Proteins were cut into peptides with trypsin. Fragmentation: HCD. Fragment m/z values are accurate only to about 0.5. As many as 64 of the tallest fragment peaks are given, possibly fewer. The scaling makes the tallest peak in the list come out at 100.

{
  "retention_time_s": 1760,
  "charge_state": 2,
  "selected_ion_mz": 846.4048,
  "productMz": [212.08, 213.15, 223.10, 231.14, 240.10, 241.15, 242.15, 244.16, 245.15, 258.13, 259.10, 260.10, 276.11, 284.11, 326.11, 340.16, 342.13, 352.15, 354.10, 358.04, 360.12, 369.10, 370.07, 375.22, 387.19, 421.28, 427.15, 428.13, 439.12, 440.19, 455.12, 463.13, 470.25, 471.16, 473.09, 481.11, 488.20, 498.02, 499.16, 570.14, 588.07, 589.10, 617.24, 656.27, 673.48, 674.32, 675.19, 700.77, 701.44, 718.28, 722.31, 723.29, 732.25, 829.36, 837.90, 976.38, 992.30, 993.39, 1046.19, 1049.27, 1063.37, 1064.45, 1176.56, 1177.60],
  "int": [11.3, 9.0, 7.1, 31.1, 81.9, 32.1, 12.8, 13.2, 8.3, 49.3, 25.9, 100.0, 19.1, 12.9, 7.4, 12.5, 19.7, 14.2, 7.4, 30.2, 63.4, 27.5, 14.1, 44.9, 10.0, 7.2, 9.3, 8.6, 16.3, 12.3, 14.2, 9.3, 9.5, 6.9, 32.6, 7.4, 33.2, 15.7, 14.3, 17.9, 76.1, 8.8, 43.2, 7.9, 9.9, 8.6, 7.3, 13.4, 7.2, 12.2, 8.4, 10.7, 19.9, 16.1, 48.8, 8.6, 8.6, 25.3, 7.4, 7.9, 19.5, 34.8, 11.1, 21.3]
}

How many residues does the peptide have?
Number of residues: 13.

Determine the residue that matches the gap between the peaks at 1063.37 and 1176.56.
Measured gap 113.19 versus residue mass 113.08: a match to leucine or isoleucine (L/I).

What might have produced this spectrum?
1. EQEELANRPWYEK (confident, 99%)

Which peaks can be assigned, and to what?
240.10 is b2-18; 258.13 is b2; 276.11 is y2; 369.10 is b3-18; 387.19 is b3; 421.28 is y3-18; 439.12 is y3; 498.02 is b4-18; 722.31 is y5; 992.30 is y7; 1049.27 is b9-18; 1063.37 is y8; 1176.56 is y9

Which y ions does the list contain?
y2, y3, y5, y7, y8 and y9.

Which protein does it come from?
Toxin YqcG (yqcG, P45942), residues 244 to 256.

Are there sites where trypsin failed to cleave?
No, none.

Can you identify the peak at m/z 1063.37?
The signal at m/z 1063.37 corresponds to y8, namely the last 8 residues (ANRPWYEK), charge 1+.